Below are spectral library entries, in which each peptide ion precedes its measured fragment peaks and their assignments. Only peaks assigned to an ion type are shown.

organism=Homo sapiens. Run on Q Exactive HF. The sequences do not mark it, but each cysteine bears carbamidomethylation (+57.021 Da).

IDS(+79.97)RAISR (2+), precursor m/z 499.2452
112.09 Th, 33 (Imm-R-NH3)
157.11 Th, 12 (y1-H2O)
158.09 Th, 42 (y1-NH3)
175.12 Th, 98 (y1)
245.12 Th, 31 (y2-NH3)
262.15 Th, 31 (y2)
341.23 Th, 11 (internal-RAI)
375.24 Th, 28 (y3)
393.71 Th, 11 (y7-H3PO4 2+)
450.26 Th, 1000 (prec-H3PO4 2+)
525.28 Th, 16 (b5-H3PO4)
638.36 Th, 28 (b6-H3PO4)
725.40 Th, 25 (b7-H3PO4)
Assignment confidence: 98%

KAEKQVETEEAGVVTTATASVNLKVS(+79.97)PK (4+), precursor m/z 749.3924
101.07 Th, 203 (Imm-Q)
102.06 Th, 353 (Imm-E)
129.10 Th, 1000 (y1-H2O)
155.08 Th, 182 (internal-TA-H2O)
157.10 Th, 193 (y3-H3PO4 2+)
173.09 Th, 261 (internal-TA)
185.09 Th, 348 (internal-TT-H2O)
201.12 Th, 307 (internal-VT)
203.10 Th, 249 (internal-TT)
228.13 Th, 208 (internal-QV)
231.10 Th, 278 (internal-ET)
244.17 Th, 612 (y2)
311.17 Th, 243 (b3-H2O)
329.18 Th, 238 (b3)
357.18 Th, 225 (internal-QVE)
360.14 Th, 193 (internal-ETE)
411.16 Th, 303 (y3)
412.26 Th, 297 (y4-H3PO4)
513.27 Th, 170 (b9-H2O 2+)
522.27 Th, 170 (b9 2+)
577.79 Th, 169 (b10-H2O 2+)
598.85 Th, 216 (y12-H3PO4 2+)
612.33 Th, 228 (y11 2+)
622.31 Th, 280 (b11 2+)
638.33 Th, 171 (y5)
641.82 Th, 203 (b12-H2O 2+)
647.84 Th, 189 (y12 2+)
649.38 Th, 242 (y13-H3PO4 2+)
650.82 Th, 549 (b12 2+)
684.40 Th, 227 (b6)
691.35 Th, 210 (b13-H2O 2+)
691.85 Th, 224 (b13-NH3 2+)
698.37 Th, 251 (y13 2+)
699.90 Th, 592 (y14-H3PO4 2+)
767.48 Th, 348 (y7-H3PO4)
798.43 Th, 291 (y15 2+)
813.45 Th, 320 (b7)
865.45 Th, 465 (y7)
953.58 Th, 424 (y9-H3PO4)
964.53 Th, 225 (y8)
1024.61 Th, 240 (y10-H3PO4)
1043.54 Th, 229 (b9)
1051.56 Th, 573 (y9)
1122.59 Th, 336 (y10)
1125.66 Th, 307 (y11-H3PO4)
1223.63 Th, 317 (y11)
1294.68 Th, 181 (y12)
1300.64 Th, 272 (b12)
Assignment confidence: 99%